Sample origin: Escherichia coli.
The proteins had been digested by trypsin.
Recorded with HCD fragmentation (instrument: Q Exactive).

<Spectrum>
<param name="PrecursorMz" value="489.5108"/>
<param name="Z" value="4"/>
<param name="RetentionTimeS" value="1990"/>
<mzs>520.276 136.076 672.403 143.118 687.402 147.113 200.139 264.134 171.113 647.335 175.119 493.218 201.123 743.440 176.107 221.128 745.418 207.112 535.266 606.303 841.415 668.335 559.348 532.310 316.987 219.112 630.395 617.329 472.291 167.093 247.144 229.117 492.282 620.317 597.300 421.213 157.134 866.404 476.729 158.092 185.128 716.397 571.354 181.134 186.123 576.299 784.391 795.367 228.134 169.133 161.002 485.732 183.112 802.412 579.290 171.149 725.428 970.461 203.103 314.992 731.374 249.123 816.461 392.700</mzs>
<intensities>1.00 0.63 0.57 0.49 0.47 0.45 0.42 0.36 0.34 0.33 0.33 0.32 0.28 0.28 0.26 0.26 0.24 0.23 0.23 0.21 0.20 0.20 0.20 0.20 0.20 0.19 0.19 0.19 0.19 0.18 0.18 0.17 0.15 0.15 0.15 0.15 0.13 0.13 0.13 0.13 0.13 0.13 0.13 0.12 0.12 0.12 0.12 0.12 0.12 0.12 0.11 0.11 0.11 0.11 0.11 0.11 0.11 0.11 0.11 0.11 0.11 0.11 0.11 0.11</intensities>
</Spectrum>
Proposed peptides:
1) KVEYPVAVVEGHN[+0.9840]NATVK (fairly confident)
PTMs: deamidation on N13; Formula: C87H139N23O28; Theoretical neutral mass: 1954.0160 Da; Error: -1.0 ppm; Matched intensity: 34%; Organism: Escherichia coli; Measured neutral mass: 1954.014 Da
Fragment ions:
  147.113 y1 +K
  532.310 y5
  647.335 y6 +N[+0.9840]
  784.391 y7 +H
  392.700 y7++
  841.415 y8 +G
  421.213 y8++
  970.461 y9 +E
  485.732 y9++
  535.266 y10++ +V
  620.317 y12++ +AV
  520.276 b4
  617.329 b5 +P
  716.397 b6 +V
  201.123 y4-NH3++
  476.729 y9-H2O++
  492.282 a4
  136.076 imm Y